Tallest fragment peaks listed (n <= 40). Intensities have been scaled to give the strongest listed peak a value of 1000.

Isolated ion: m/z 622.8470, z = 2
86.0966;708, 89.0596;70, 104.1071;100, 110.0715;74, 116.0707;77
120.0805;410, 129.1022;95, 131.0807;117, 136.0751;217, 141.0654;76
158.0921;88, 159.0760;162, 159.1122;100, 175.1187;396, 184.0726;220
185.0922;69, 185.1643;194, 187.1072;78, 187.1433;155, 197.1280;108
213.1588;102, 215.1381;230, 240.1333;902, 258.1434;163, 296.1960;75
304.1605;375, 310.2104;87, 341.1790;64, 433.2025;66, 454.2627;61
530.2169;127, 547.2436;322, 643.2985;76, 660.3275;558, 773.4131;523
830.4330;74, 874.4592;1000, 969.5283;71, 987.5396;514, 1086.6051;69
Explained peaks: 175.1187 (y1 +R) | 304.1605 (y2 +E) | 433.2025 (y3 +E) | 547.2436 (y4 +N) | 660.3275 (y5 +L) | 773.4131 (y6 +L) | 874.4592 (y7 +T) | 987.5396 (y8 +L) | 1086.6051 (y9 +V) | 159.0760 (b2 +AS) | 258.1434 (b3 +V) | 158.0921 (y1-17) | 530.2169 (y4-17) | 643.2985 (y5-17) | 969.5283 (y8-18) | 141.0654 (b2-18) | 240.1333 (b3-18) | 454.2627 (b5-18) | 131.0807 (a2) | 159.1122 (int. SV-28) | 185.1643 (int. VL-28) | 187.1072 (int. SV) | 187.1433 (int. LT-28) | 197.1280 (int. LT-18) | 213.1588 (int. VL) | 215.1381 (int. LT) | 86.0966 (Imm-L/I)
Sequences that fit:
1. ASVLTLLNEER (0.99)
Mods: none
Molecular formula: C53H93N15O19
Error: +1.8 ppm
Backbone bonds with an ion: 9 of 10
Peptide ends: one end was not made by the enzyme

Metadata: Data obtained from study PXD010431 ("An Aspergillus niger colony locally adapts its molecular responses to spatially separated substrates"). The specimen is from Aspergillus niger. Experimental condition: extract: tryptic peptides. The digesting enzyme was trypsin. Spectrometer: Q Exactive.